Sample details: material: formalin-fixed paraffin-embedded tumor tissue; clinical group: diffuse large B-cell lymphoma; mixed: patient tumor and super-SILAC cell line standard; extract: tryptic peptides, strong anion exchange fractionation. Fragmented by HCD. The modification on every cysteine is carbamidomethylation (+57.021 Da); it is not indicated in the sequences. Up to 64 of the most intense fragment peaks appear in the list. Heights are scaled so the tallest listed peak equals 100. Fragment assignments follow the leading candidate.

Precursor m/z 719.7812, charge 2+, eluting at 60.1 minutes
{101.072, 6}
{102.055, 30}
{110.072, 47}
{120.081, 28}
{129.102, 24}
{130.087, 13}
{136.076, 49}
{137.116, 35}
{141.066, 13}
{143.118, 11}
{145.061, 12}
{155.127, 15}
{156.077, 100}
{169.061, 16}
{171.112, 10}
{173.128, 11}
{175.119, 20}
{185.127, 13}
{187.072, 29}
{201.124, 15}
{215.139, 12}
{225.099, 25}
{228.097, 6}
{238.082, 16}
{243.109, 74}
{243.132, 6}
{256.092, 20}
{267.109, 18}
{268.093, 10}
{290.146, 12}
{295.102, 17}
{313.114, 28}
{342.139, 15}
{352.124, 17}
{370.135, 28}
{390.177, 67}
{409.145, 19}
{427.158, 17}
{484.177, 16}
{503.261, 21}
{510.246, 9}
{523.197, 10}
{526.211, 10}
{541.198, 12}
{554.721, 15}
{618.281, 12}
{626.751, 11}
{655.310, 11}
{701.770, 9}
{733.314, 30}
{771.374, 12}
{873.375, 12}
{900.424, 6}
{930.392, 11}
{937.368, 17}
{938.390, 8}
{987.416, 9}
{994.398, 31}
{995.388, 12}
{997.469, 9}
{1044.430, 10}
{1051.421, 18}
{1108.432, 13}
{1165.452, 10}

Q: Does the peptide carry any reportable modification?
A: Yes, record oxidation on M9.

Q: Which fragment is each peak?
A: [(156.077, "y1 +H"), (243.109, "y2 +S"), (390.177, "y3 +F"), (503.261, "y4 +I"), (618.281, "y5 +D"), (733.314, "y6 +D"), (937.368, "y8 +GM(+15.99)"), (994.398, "y9 +G"), (1051.421, "y10 +G"), (526.211, "y10 2+"), (1108.432, "y11 +G"), (554.721, "y11 2+"), (1165.452, "y12 +G"), (626.751, "y13 2+ +S"), (187.072, "b2 +EG"), (225.099, "y2-H2O"), (873.375, "y8-CH4SO"), (930.392, "y9-CH4SO"), (987.416, "y10-CH4SO"), (1044.430, "y11-CH4SO"), (169.061, "b2-H2O"), (256.092, "b3-H2O"), (313.114, "b4-H2O"), (370.135, "b5-H2O"), (427.158, "b6-H2O"), (484.177, "b7-H2O"), (541.198, "b8-H2O"), (102.055, "a1"), (145.061, "int GS"), (110.072, "H immonium"), (120.081, "F immonium")]

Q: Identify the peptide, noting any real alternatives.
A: EGSGGGGGM(+15.99)DDIFSH
Posterior probability: 0.99
Next best: none close

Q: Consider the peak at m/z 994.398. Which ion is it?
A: What appears at m/z 994.398 is y9, namely the last 9 residues (GGMDDIFSH), charge 1+.

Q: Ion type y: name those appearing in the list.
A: y1, y2, y3, y4, y5, y6, y8, y9, y10, y11, y12 and y13.